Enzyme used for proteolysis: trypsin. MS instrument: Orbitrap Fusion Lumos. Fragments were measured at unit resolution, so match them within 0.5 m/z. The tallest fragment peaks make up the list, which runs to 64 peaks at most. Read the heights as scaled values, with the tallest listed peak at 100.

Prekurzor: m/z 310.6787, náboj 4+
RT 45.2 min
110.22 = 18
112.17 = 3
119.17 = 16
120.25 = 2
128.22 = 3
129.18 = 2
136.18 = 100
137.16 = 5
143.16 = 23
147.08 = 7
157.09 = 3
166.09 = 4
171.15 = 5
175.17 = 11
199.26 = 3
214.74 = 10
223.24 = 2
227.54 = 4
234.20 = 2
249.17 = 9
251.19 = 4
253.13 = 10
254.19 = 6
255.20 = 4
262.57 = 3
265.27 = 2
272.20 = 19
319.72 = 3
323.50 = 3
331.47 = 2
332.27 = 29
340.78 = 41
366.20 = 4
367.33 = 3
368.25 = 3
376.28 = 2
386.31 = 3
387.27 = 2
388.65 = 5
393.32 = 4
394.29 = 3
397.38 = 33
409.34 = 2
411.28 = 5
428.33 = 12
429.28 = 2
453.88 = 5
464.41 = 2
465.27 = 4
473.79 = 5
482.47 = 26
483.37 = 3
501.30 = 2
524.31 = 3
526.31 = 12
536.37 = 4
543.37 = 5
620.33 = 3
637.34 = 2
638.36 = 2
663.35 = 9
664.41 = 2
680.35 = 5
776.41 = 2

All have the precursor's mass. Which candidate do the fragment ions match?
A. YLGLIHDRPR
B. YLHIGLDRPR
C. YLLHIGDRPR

A, YLGLIHDRPR. b and y ions with a match: 15 for A, 9 for B and 9 for C.

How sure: very high
Peak assignments: immonium H = 110.22; immonium Y = 136.18; y1 = 175.17; y3++ = 214.74; a2 = 249.17; y2 = 272.20; y5++ = 340.78; y6++ = 397.38; y3 = 428.33; y7++ = 453.88; y8++ = 482.47; y4-NH3 = 526.31; y4 = 543.37; y5-NH3 = 663.35; y5-NH3 isotope = 664.41; y5 = 680.35